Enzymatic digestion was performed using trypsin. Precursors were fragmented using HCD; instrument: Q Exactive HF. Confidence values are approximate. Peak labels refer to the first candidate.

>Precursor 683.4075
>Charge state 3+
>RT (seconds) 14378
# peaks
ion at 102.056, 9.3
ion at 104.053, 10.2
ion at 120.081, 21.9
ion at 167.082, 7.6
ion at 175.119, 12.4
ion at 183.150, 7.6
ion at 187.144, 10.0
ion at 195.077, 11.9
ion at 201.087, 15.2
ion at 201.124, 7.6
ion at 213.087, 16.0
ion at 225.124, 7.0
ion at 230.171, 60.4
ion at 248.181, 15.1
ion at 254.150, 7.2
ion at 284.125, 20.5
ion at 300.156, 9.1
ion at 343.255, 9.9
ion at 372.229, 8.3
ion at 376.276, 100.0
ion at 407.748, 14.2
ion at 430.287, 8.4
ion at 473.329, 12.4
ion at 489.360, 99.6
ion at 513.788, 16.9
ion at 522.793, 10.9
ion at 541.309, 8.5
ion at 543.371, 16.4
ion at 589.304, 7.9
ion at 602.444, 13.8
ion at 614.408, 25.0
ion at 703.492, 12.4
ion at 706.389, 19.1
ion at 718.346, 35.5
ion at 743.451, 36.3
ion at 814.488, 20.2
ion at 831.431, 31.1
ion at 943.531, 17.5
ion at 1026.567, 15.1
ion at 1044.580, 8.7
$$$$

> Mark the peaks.
376.28 y1 | 489.36 y2 | 602.44 y3 | 703.49 y4 | 343.26 b1 | 430.29 b2 | 543.37 b3 | 614.41 b4 | 743.45 b5 | 814.49 b6 | 943.53 b7 | 1044.58 b8 | 1026.57 b8-H2O | 201.09 int(AE) | 201.12 int(SL) | 102.06 imm. E | 104.05 imm. M | 230.17 intact tag

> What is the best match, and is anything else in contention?
[+229.1629]-LSLAEAETMAVTILK[+229.1629]
Confidence: 99%

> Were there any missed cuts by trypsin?
No site was missed.